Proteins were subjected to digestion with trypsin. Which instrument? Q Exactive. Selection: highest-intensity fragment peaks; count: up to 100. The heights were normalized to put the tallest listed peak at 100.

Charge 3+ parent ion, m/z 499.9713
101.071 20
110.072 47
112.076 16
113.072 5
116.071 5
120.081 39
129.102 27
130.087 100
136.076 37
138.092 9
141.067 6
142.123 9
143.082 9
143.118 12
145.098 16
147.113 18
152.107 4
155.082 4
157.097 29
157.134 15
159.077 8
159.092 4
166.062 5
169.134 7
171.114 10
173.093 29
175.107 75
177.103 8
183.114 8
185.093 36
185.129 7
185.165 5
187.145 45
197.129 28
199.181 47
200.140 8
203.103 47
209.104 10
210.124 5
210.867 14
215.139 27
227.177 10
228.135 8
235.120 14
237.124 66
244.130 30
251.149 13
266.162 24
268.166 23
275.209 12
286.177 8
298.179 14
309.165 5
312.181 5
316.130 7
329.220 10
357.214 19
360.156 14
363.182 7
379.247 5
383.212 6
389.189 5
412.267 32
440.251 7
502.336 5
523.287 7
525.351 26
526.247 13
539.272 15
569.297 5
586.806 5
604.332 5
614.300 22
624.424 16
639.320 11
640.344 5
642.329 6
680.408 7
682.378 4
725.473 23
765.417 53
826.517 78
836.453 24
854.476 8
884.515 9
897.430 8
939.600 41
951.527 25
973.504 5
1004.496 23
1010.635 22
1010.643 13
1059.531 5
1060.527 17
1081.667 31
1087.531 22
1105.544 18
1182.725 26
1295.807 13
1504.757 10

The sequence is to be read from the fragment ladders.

With m/z 499.9713 and charge 3+, the precursor has a neutral mass of 1496.892 Da.

The y series goes from the C-terminus, and its starting value is water plus a proton (19.018):
y1 147.113: +128.095 = K
y2 275.209: +128.096 = K
y3 412.267: +137.058 = H
y4 525.351: +113.084 = L/I
y5 624.424: +99.073 = V
y6 725.473: +101.049 = T
y7 826.517: +101.044 = T
y8 939.600: +113.083 = L/I
y9 1010.635: +71.035 = A
y10 1081.667: +71.032 = A
y11 1182.725: +101.058 = T
y12 1295.807: +113.082 = L/I
Final y -> MH+: 202.09 = a mass that would fit A + M, or C + V, or T + T

Result: [gap 202.09]LTAALTTVLHKK, incomplete where a mass is shown. Read L as L or I.

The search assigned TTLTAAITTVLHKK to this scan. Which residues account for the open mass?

202.09 = TT (calculated 202.095)
Peptide mass: 1496.893 Da (calculated).

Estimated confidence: confident
Ions assigned: y1 147.11, y2 275.21, y3 412.27, y4 525.35, y5 624.42, y6 725.47, y7 826.52, y8 939.60, y9 1010.64, y10 1081.67, y11 1182.73, y12 1295.81, b2 203.10, y1-18 129.10, y1-17 130.09, b2-18 185.09, b3-18 298.18, a2 175.11, internal TAA 244.13, internal LTA-18 268.17, internal LTA 286.18, internal LTAA 357.21, internal LHK 379.25, Imm-H 110.07